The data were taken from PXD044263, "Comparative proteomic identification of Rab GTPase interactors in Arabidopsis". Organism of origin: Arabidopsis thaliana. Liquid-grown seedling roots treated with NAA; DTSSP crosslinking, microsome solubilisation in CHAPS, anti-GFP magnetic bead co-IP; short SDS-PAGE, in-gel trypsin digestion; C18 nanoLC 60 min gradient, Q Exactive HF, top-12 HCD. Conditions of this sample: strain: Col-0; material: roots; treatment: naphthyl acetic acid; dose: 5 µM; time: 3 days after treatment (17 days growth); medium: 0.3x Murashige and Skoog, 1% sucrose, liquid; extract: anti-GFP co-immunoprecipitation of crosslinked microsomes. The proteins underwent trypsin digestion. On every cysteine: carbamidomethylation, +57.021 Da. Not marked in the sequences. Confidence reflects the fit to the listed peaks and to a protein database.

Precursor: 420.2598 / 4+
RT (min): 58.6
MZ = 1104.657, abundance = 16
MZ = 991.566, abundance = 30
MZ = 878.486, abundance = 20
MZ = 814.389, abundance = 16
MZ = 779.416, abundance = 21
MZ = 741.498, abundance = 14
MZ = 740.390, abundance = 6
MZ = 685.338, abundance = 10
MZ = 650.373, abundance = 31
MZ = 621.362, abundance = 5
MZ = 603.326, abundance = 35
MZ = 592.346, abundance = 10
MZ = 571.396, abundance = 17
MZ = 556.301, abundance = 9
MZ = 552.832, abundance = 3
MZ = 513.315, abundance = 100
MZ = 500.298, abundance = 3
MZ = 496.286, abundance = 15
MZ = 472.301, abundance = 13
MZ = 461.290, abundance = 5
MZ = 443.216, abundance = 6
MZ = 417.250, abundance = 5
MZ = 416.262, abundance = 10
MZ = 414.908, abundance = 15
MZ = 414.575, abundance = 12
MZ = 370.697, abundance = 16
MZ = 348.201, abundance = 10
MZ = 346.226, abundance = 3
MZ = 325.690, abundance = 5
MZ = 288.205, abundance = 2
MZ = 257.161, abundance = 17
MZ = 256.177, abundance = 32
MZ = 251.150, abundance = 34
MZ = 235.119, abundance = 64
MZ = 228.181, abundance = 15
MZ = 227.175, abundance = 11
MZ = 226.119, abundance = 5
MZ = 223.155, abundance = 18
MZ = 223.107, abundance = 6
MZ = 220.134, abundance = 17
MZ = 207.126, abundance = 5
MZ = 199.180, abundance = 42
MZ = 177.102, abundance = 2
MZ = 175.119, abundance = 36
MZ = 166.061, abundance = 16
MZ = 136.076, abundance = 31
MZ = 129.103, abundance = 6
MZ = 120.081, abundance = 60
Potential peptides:
- IILPHLLVEHPQLR	99%
Theoretical neutral mass: 1677.0090 Da | Mass error: +0.7 ppm | Explained intensity: 61% | Backbone bonds with an ion: 11 of 13 | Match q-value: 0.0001 | Precursor neutral mass: 1677.010 Da | Order not shown by the fragments: L3-P4
Fragment matches:
175.119 → y1
199.180 → a2
207.126 → internal PH-28
223.155 → internal HL-28
226.119 → internal PQ
227.175 → b2
235.119 → internal PH
251.150 → internal HL
257.161 → y4^2
288.205 → y2
325.690 → y5^2
348.201 → internal LPH
414.575 → y10^3
414.908 → y10^3+i
416.262 → y3
461.290 → internal ILPH
496.286 → y8^2
513.315 → y4
552.832 → y9^2
621.362 → y10^2
650.373 → y5
779.416 → y6
878.486 → y7
991.566 → y8
1104.657 → y9